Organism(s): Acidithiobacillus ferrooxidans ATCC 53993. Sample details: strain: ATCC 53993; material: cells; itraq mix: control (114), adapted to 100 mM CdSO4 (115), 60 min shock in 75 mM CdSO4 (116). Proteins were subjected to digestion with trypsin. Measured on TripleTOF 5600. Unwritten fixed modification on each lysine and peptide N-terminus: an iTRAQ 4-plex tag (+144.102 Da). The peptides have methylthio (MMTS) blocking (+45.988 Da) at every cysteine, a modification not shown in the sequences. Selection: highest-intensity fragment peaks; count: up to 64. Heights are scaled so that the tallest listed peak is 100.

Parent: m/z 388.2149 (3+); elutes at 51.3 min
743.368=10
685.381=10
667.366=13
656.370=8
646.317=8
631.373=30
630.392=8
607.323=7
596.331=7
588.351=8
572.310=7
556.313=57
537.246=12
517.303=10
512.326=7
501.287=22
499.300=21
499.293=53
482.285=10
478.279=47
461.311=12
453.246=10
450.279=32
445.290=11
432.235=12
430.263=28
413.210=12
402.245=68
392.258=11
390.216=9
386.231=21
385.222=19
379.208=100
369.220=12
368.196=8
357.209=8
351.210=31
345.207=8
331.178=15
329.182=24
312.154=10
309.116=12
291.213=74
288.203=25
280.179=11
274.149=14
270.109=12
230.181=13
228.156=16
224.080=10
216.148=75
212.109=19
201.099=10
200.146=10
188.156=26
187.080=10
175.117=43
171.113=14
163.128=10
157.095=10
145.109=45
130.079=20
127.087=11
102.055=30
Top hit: AYVEGPNIR
Chance of being right: 0.99
Mods: only the fixed ones
Chemical formula: C49[13C]3H83N14[15N]O15
Monoisotopic mass: 1161.6264 Da
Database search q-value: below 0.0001
From protein: VacJ family lipoprotein (DN052_15245, A0A2W1KKK1)
Species: Acidithiobacillus ferrooxidans
Residues whose order the peaks leave open: none
Marked peaks: 175.117 = y1, 288.203 = y2, 402.245 = y3, 499.300 = y4, 556.313 = y5, 216.148 = b1, 379.208 = b2, 478.279 = b3, 607.323 = b4, 385.222 = y3-NH3, 351.210 = a2, 450.279 = a3, 102.055 = Imm-E, 145.109 = cleaved tag